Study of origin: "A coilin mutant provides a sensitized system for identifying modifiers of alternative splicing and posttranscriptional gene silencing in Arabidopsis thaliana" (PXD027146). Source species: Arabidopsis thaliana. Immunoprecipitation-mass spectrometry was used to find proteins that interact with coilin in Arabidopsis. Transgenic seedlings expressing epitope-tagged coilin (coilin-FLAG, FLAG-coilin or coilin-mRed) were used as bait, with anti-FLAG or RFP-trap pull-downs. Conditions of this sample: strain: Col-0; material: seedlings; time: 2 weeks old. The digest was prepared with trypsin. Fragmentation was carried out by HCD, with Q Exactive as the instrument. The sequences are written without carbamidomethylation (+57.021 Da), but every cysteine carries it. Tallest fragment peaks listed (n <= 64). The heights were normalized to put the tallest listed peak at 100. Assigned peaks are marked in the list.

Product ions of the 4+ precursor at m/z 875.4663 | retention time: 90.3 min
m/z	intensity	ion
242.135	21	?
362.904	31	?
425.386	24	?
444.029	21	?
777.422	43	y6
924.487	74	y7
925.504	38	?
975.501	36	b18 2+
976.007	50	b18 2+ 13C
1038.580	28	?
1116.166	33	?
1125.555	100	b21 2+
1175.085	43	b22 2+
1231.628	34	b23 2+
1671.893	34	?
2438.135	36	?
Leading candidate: ARVGLTGLTVAEYFRDAEGQDVLLFIDNIFR (tentative)
Observed mass: 3497.836 Da